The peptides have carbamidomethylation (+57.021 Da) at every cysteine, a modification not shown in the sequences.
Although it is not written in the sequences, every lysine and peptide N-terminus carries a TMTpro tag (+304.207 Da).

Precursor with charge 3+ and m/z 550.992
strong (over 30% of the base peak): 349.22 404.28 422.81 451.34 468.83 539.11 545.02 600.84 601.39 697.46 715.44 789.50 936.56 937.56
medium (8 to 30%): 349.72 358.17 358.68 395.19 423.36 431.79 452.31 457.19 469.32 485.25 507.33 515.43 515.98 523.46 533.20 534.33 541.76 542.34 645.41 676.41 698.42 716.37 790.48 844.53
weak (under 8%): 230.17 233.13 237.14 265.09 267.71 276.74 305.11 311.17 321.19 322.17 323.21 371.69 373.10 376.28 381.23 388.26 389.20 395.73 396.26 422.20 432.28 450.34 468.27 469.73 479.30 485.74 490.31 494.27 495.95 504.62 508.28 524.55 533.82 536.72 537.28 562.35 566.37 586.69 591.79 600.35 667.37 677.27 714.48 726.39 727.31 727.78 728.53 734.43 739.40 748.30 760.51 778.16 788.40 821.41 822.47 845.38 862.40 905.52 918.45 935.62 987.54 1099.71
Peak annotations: y1 451.34; y2^2 276.74; y3 715.44; y3^2 358.17; y4^2 431.79; b3 676.41; b4 789.50; b4^2 395.19; b5 936.56; b5^2 468.83; b6 1099.71; b7^2 600.84; y3-H2O 697.46; y4-H2O 844.53; p-H2O^3 545.02; y1 isotope 452.31; b3 isotope 677.27; y3 isotope 716.37; b4 isotope 790.48; y4-H2O isotope 845.38; b5 isotope 937.56
Proposed peptides:
1) LEELFYTK - very high, 99%
Calculated monoisotopic mass: 1649.9526 Da
Intensity explained: 55%
Taxon: Streptomyces formicae
Measured neutral mass: 1649.954 Da
Stretches of unproven order: L1-E3

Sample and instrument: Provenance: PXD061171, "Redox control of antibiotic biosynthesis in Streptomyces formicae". Species of origin: Streptomyces formicae. enzyme=trypsin. These are CID spectra acquired on Orbitrap Eclipse. Fragment m/z values are accurate only to about 0.5.